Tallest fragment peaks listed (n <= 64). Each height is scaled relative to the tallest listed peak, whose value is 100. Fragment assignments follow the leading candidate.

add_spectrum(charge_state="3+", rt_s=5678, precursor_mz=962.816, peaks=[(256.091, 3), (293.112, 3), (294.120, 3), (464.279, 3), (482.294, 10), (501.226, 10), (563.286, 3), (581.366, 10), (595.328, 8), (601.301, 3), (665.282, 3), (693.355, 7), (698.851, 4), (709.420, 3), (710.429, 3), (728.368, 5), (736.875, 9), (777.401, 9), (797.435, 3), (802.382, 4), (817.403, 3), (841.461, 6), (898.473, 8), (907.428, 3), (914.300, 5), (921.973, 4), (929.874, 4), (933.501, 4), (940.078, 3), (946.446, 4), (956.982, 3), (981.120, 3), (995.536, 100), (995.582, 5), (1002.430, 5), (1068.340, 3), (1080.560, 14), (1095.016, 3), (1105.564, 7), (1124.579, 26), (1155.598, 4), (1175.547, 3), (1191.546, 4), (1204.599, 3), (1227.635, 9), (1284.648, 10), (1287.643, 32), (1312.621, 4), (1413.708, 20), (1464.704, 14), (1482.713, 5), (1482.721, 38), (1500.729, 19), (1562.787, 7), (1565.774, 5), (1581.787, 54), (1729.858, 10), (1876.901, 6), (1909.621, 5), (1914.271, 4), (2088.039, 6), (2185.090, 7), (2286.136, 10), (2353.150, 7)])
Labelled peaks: y9 = 995.54, b15-H2O = 1581.79, b14-H2O = 1482.72, y11 = 1287.64, y10 = 1124.58, b13 = 1413.71, b14 = 1500.73, b10 = 1080.56, b5 = 482.29, b12 = 1284.65, b6 = 581.37, b11 = 1227.64, y5 = 595.33, y8 = 898.47, y7 = 841.46, y13-H2O^2+ = 728.37, b9-H2O = 933.50, b7 = 709.42, internal YE = 293.11, b5-H2O = 464.28
Sequences that fit:
#1 IGPLTVQNQEFGESVYEPGFVFVMAK (near certain)
Modifications: none
Chemical formula: C134H200N30O39S
Calculated monoisotopic mass: 2885.4310 Da
Explained intensity: 63%
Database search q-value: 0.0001
Neutral mass: 2885.426 Da
Order not fixed by the main ion series: I1-T5, N8-E10, F20-V21, F22-K26

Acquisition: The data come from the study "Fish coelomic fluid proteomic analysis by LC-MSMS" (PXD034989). Peptides were produced with trypsin as the protease. Data were collected on timsTOF Pro.